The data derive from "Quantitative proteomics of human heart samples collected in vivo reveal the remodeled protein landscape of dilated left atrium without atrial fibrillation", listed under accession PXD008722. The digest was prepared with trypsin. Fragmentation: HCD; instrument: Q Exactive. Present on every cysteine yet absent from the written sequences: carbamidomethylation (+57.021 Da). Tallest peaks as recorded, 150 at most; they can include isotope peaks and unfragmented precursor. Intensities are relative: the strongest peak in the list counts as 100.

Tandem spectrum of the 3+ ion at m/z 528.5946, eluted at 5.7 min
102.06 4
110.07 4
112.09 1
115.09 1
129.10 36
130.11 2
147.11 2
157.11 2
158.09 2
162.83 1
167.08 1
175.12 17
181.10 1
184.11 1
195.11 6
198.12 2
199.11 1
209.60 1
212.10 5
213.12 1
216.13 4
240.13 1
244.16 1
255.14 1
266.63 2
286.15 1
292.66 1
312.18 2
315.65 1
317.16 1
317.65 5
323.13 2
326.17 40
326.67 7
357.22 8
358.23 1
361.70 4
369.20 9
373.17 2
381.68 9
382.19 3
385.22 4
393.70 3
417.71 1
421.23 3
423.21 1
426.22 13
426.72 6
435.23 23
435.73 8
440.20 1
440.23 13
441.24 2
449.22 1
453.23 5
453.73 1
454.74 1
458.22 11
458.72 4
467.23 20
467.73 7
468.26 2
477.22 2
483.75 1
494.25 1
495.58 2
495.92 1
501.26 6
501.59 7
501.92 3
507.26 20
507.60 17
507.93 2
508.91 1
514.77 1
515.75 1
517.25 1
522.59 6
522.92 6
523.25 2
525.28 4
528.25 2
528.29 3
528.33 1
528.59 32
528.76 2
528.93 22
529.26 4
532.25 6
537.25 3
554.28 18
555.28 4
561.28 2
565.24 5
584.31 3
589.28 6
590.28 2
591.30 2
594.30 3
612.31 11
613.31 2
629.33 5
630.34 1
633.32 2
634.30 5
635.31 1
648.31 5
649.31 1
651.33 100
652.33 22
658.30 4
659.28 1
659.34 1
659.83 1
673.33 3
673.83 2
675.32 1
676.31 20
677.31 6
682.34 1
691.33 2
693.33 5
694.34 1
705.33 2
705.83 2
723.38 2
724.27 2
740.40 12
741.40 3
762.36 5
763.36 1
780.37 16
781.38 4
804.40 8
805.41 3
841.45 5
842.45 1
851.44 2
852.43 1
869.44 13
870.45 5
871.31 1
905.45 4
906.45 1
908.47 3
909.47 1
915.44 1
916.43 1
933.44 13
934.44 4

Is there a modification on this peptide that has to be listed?
Yes, specifically oxidation on M4.

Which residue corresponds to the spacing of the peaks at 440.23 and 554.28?
For a gap of 114.05, the match is asparagine (N), with residue mass 114.04.

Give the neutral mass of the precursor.
Evaluating 3 × (m/z − 1.00728) gives 1582.762 Da.

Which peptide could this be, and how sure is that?
REVM[Oxidation]GSKEPNAGHR
Est. probability: 0.99

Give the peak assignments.
102.06 → imm(E)
110.07 → imm(H)
112.09 → imm(R-NH3)
157.11 → y1-H2O
158.09 → y1-NH3
175.12 → y1
184.11 → b3-H2O^2+
198.12 → internal SK-H2O
212.10 → internal PN
216.13 → internal SK
266.63 → b4^2+
286.15 → b2
312.18 → y2
317.65 → y6-NH3^2+
326.17 → y6^2+
326.67 → y6^2+ M+1
357.22 → a3
358.23 → a3 M+1
369.20 → y3
381.68 → y7-H2O^2+
382.19 → y7-H2O^2+ M+1
385.22 → b3
393.70 → b7-H2O^2+
423.21 → y4-NH3
440.23 → y4
441.24 → y4 M+1
454.74 → y8^2+
458.22 → b8-H2O^2+
458.72 → b8-H2O^2+ M+1
467.23 → b8^2+
467.73 → b8^2+ M+1
468.26 → b4-CH4SO
477.22 → internal PNAGH
507.26 → precursor-CH4SO^3+
507.60 → precursor-CH4SO^3+ M+1
507.93 → precursor-CH4SO^3+ M+2
515.75 → b9^2+
522.59 → precursor-H2O^3+
522.92 → precursor-H2O^3+ M+1
523.25 → precursor-H2O^3+ M+2
525.28 → b5-CH4SO
528.59 → precursor^3+
528.93 → precursor^3+ M+1
529.26 → precursor^3+ M+2
532.25 → b4
537.25 → y5-NH3
554.28 → y5
555.28 → y5 M+1
561.28 → a5
589.28 → b5
590.28 → b5 M+1
612.31 → b6-CH4SO
613.31 → b6-CH4SO M+1
634.30 → y6-NH3
635.31 → y6-NH3 M+1
648.31 → a6
649.31 → a6 M+1
651.33 → y6
652.33 → y6 M+1
658.30 → b6-H2O
659.28 → b6-NH3
676.31 → b6
677.31 → b6 M+1
705.33 → b13^2+
705.83 → b13^2+ M+1
740.40 → b7-CH4SO
741.40 → b7-CH4SO M+1
762.36 → y7-H2O
780.37 → y7
781.38 → y7 M+1
804.40 → b7
805.41 → b7 M+1
869.44 → b8-CH4SO
870.45 → b8-CH4SO M+1
905.45 → a8
906.45 → a8 M+1
908.47 → y8
909.47 → y8 M+1
915.44 → b8-H2O
916.43 → b8-H2O M+1
933.44 → b8
934.44 → b8 M+1

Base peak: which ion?
For m/z 651.33, the assignment is y6: the last 6 residues (PNAGHR), charge 1+.